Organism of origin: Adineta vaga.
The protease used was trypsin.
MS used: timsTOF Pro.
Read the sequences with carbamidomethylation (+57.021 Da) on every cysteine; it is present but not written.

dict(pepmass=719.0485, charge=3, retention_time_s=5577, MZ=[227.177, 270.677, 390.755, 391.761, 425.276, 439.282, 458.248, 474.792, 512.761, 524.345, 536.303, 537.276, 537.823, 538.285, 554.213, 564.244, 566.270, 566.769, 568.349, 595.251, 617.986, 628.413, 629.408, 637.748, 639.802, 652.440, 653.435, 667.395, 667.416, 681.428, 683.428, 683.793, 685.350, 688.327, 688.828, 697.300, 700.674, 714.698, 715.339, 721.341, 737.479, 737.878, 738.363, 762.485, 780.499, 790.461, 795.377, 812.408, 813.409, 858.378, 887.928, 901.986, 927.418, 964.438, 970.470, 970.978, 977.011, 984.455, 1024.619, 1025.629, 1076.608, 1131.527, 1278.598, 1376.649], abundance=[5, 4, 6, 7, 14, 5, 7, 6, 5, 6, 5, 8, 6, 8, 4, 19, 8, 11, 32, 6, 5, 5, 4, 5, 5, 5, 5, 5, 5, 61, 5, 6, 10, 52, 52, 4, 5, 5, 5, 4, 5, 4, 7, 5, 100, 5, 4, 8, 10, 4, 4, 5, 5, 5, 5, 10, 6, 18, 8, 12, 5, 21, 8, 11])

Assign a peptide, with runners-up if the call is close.
1. AGKPTIIVPFFGDQFFWGK - 0.99

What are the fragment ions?
  227.177 int(II)
  390.755 b(8)²⁺
  425.276 int(PTII)
  439.282 b(9)²⁺
  524.345 int(PTIIV)
  537.276 y(4)
  564.244 int(PFFGD)
  566.270 y(9)²⁺
  568.349 b(6)
  639.802 y(10)²⁺
  653.435 a(7)
  681.428 b(7)
  688.327 y(11)²⁺
  688.828 y(11)²⁺ iso1
  762.485 b(8)-H2O
  780.499 b(8)
  795.377 y(6)-NH3
  812.408 y(6)
  984.455 y(8)
  1024.619 b(10)
  1131.527 y(9)
  1278.598 y(10)

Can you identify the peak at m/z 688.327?
The ion at m/z 688.327 is y(11)²⁺, corresponding to the last 11 residues (PFFGDQFFWGK), charge 2+.

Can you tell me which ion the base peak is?
m/z 780.499: b(8), the first 8 residues (AGKPTIIV), charge 1+.